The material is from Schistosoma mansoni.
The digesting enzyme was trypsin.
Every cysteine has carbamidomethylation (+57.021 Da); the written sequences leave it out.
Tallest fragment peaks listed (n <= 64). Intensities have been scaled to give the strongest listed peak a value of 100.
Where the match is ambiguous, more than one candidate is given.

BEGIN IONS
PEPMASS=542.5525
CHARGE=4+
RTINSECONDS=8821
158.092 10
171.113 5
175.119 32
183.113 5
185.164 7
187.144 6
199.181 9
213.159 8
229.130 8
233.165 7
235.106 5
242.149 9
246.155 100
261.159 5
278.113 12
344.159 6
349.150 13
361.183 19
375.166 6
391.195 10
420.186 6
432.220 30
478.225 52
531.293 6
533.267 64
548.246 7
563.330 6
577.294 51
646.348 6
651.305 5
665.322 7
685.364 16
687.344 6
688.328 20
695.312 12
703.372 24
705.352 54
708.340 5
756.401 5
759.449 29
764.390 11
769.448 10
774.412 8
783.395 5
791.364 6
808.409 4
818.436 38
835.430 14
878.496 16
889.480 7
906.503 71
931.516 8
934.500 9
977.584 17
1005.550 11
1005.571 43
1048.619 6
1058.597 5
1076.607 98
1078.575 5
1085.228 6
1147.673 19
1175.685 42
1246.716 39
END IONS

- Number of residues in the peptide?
  Residues: 21.

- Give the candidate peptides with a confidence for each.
  KIALLDDHVAVAFAGLTADAR
Estimated probability: 99%

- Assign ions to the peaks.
  175.119 y1, 246.155 y2, 361.183 y3, 432.220 y4, 533.267 y5, 646.348 y6, 703.372 y7, 774.412 y8, 769.448 b7, 906.503 b8, 1005.571 b9, 1076.607 b10, 1175.685 b11, 1246.716 b12, 158.092 y1-NH3, 229.130 y2-NH3, 344.159 y3-NH3, 685.364 y7-H2O, 756.401 y8-H2O, 889.480 b8-NH3, 1058.597 b10-H2O, 1048.619 a10, 171.113 int VA, 242.149 int AVA
Likely also present: YNAAQFLLQVSSER, 3+, precursor 542.61. Ions: 278.113 b2, 349.150 b3, 391.195 y3, 420.186 b4, 478.225 y4, 548.246 b5, 577.294 y5, 695.312 b6, 705.352 y6, 818.436 y7, 931.516 y8